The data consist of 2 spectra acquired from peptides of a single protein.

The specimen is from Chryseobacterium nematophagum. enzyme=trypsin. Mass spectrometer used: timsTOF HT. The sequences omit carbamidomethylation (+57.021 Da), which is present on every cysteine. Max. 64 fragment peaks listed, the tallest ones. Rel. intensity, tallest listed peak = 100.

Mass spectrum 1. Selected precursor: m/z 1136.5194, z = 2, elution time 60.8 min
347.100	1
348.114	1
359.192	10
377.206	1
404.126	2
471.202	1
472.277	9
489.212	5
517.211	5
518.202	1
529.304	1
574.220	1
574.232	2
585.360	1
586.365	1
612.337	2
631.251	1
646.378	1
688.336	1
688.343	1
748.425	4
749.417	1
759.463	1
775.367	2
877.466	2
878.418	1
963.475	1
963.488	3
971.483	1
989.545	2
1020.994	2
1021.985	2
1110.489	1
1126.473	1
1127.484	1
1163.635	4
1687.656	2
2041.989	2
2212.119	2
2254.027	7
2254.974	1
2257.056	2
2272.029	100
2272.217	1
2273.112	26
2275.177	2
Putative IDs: {"CAN(deam)GIGGYCDNVLEYLLPDK": "98%"}
Identified fragments: 347.100 = b3, 359.192 = y3, 404.126 = b4, 472.277 = y4, 489.212 = a5, 517.211 = b5, 574.232 = b6, 585.360 = y5, 631.251 = b7, 748.425 = y6, 877.466 = y7, 878.418 = y15++, 963.475 = y17++, 1020.994 = y18++, 1687.656 = b15, 2272.029 = parent

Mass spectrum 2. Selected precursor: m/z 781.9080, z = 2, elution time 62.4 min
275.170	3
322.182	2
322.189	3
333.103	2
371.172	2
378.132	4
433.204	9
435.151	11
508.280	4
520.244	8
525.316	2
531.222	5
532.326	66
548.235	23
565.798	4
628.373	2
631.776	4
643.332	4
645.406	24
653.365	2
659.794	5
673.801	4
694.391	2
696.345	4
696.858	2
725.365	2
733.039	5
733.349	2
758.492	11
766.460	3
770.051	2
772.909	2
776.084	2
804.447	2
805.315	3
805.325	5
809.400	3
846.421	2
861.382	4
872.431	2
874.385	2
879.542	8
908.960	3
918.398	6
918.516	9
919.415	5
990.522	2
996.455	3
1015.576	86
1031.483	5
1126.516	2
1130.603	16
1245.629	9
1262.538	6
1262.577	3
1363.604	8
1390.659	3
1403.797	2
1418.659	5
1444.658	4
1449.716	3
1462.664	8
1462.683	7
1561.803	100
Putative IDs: {"IGFDN(deam)PCLLPIFR": "99%"}
Identified fragments: 322.189 = y2, 371.172 = internal PCL, 378.132 = internal FDN(deam), 433.204 = b4, 435.151 = internal GFDN(deam), 520.244 = a5, 532.326 = y4, 548.235 = b5, 565.798 = y9++, 628.373 = y5-NH3, 645.406 = y5, 694.391 = internal PCLLPI, 696.858 = y11++, 725.365 = y12++, 758.492 = y6, 772.909 = parent-H2O++, 805.315 = b7, 918.398 = b8, 918.516 = y7, 1015.576 = y8, 1031.483 = b9, 1130.603 = y9, 1245.629 = y10, 1449.716 = y12

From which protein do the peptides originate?
GEVED domain-containing protein (D1632_15945, A0A3M7LAN5).